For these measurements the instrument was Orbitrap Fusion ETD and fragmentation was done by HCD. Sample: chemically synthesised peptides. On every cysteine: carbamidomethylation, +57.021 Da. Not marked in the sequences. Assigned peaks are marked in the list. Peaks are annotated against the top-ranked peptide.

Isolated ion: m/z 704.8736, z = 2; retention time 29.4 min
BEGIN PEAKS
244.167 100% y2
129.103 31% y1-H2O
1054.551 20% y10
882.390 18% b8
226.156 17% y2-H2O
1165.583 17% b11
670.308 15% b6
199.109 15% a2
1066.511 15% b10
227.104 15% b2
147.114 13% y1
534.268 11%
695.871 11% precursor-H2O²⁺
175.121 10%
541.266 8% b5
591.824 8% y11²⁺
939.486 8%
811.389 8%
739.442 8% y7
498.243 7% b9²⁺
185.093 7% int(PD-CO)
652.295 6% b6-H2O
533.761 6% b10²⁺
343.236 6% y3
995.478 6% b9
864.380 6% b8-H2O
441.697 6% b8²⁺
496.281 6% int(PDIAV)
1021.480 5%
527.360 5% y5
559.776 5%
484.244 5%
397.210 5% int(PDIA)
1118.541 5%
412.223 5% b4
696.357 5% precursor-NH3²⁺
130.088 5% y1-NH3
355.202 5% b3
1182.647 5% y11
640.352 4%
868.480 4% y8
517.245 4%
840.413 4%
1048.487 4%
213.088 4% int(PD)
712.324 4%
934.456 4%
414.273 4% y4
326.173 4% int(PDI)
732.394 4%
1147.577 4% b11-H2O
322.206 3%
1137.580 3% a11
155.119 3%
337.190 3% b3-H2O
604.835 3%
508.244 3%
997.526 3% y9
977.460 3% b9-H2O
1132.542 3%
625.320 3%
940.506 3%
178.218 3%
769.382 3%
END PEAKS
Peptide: (+26.02)-EAKGEEPDIAVPK (prob. 45%)
Precursor neutral mass: 1407.733 Da